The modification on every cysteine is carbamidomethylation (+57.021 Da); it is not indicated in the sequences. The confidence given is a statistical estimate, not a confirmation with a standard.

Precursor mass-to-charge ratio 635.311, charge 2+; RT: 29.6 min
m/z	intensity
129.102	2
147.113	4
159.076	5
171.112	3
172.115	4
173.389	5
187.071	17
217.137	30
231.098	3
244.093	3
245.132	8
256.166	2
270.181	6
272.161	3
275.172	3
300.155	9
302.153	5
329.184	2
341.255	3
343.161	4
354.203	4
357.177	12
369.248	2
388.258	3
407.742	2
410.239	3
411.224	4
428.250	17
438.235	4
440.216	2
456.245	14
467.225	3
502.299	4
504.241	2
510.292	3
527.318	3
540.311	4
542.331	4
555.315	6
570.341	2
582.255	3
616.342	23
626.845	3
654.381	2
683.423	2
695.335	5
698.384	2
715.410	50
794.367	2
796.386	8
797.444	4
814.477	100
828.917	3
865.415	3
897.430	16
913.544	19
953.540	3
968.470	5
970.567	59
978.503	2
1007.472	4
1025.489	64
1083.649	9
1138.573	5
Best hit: MIGATTLDEYR 99%
Molecular formula: C54H88N14O19S | Theoretical neutral mass: 1268.6071 Da | Intensity explained: 26% | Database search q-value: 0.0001 | Residues whose order the peaks leave open: E9-R11
Peaks accounted for:
m/z 217.137: a2+
m/z 245.132: b2+
m/z 302.153: b3+
m/z 440.216: y7-H2O++
m/z 467.225: y3+
m/z 504.241: y9-H2O++
m/z 582.255: y4+
m/z 695.335: y5+
m/z 796.386: y6+
m/z 897.430: y7+
m/z 968.470: y8+
m/z 1007.472: y9-H2O+
m/z 1025.489: y9+
m/z 1138.573: y10+
Apparently also in the isolation window: GELGVVVNNLQK [z=2] - y1+ 147.113, b2+ 187.071, y2+ 275.172, b3+ 300.155, b4+ 357.177, y3+ 388.258, b5+ 456.245, y4+ 502.299, b6+ 555.315, y5+ 616.342, b7+ 654.381, y6+ 715.410, y7+ 814.477, y8+ 913.544, y9+ 970.567, y10+ 1083.649

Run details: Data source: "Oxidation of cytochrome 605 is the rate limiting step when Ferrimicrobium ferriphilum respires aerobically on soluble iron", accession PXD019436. organism=Ferrimicrobium acidiphilum DSM 19497. Sample details: run type: fraction series; strain: DSM 19497; material: cells; fraction: basic reverse phase fraction 08. Protease for the digest: trypsin. Fragment spectra were generated by HCD and measured on Orbitrap Fusion.